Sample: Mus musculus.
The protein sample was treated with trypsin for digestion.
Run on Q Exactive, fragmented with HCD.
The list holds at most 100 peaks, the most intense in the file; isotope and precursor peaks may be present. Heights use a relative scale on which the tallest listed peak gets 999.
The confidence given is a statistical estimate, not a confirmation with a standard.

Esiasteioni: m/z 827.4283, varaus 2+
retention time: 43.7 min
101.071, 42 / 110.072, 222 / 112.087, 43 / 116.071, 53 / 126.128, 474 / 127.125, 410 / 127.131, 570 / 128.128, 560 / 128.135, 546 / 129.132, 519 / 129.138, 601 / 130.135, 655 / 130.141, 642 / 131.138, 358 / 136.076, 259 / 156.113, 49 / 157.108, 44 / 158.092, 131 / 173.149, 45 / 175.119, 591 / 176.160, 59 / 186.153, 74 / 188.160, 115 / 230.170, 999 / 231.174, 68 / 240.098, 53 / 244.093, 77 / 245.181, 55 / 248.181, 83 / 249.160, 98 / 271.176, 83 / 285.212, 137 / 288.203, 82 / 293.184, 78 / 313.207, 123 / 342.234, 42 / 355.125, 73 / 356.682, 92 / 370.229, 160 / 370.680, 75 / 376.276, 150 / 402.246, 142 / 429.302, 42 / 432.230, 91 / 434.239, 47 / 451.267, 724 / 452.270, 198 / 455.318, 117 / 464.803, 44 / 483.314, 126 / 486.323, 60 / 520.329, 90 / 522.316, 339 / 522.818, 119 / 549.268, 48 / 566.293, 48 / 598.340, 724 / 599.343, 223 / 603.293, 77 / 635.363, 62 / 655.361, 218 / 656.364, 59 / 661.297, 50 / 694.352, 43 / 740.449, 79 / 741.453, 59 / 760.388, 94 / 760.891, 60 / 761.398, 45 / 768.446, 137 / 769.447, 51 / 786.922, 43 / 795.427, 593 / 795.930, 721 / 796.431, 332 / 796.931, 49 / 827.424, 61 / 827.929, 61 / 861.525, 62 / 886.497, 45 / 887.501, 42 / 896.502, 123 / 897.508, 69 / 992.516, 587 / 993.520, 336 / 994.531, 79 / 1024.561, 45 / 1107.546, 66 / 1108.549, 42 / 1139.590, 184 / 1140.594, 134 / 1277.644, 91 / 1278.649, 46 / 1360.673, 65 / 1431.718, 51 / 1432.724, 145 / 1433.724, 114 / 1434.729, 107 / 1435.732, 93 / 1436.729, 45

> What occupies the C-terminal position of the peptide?
Arginine, i.e. R.

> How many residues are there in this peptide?
Residue count: 12.

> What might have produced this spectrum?
[TMT6plex]-M[Oxidation]GLDGLQQDYIR 0.99

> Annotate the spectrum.
m/z 230.170: whole tag
m/z 451.267: y3
m/z 598.340: b4-CH4SO
m/z 795.930: p-CH4SO 2+ isotope
m/z 130.135: reporter ion
m/z 130.141: reporter ion
m/z 129.138: reporter ion
m/z 795.427: p-CH4SO 2+
m/z 175.119: y1
m/z 992.516: y8
m/z 127.131: reporter ion
m/z 128.128: reporter ion
m/z 128.135: reporter ion
m/z 129.132: reporter ion
m/z 126.128: reporter ion
m/z 127.125: reporter ion
m/z 131.138: reporter ion
m/z 993.520: y8 isotope
m/z 796.431: p-CH4SO 2+ 2nd isotope
m/z 136.076: imm(Y)
m/z 599.343: b4-CH4SO isotope
m/z 655.361: b5-CH4SO
m/z 452.270: y3 isotope
m/z 1139.590: b9-CH4SO
m/z 370.229: b2-CH4SO
m/z 768.446: b6-CH4SO
m/z 1140.594: b9-CH4SO isotope
m/z 158.092: y1-NH3
m/z 483.314: b3-CH4SO
m/z 896.502: b7-CH4SO
m/z 1277.644: y11
m/z 271.176: y2-NH3
m/z 288.203: y2
m/z 994.531: y8 2nd isotope
m/z 897.508: b7-CH4SO isotope
m/z 231.174: whole tag isotope
m/z 1107.546: y9
m/z 827.424: p 2+
m/z 827.929: p 2+ isotope
m/z 656.364: b5-CH4SO isotope
m/z 769.447: b6-CH4SO isotope
m/z 796.931: p-CH4SO 2+ 3rd isotope
m/z 566.293: y4
m/z 549.268: y4-NH3
m/z 434.239: y3-NH3
m/z 1278.649: y11 isotope
m/z 1024.561: b8-CH4SO
m/z 157.108: y1-H2O
m/z 112.087: imm(R-NH3)
m/z 694.352: y5
m/z 1108.549: y9 isotope
m/z 101.071: imm(Q)

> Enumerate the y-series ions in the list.
y1, y2, y3, y4, y5, y8, y9 and y11.